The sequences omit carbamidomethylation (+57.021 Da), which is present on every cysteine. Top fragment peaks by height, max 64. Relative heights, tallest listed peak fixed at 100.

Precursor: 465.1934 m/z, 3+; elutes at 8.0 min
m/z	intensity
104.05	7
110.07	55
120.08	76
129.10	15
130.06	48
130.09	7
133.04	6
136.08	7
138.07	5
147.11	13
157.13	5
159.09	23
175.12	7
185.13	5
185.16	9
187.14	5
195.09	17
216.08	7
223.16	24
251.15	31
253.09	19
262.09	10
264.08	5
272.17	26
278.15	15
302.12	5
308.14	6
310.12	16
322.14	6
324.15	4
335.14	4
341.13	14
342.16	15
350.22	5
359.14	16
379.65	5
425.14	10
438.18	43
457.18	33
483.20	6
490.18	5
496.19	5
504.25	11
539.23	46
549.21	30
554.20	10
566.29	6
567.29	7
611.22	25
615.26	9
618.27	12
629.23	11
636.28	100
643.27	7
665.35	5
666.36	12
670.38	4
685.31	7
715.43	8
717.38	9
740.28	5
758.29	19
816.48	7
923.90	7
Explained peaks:
mz,ion
104.05,imm M
110.07,imm H
120.08,imm F
129.10,y1-H2O
130.09,y1-NH3
133.04,imm C(cam)
147.11,y1
159.09,imm W
195.09,internal-GH
253.09,internal-HD
262.09,internal-TC
278.15,y2
310.12,internal-GHD
322.14,b5 2+
324.15,b3-H2O
341.13,internal-PTC-H2O
342.16,b3
359.14,internal-PTC
379.65,b6 2+
438.18,y3
457.18,b4
490.18,internal-PTCM
496.19,internal-GHDW
539.23,y4
554.20,internal-HDWD
615.26,a5
618.27,y5-H2O
636.28,y5
643.27,b5
740.28,b6-H2O
758.29,b6
Interpretation: FGHDWDPTCMK, almost certain, 99%
Elemental formula: C61H84N16O18S2; Monoisotopic mass: 1392.5591 Da; Mass error: -0.5 ppm; Bonds covered: 8 of 10

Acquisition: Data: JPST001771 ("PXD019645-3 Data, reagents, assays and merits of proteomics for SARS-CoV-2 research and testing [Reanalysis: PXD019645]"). Conditions of this sample: material: cells. The protease here was trypsin. Instrument: Orbitrap Fusion Lumos.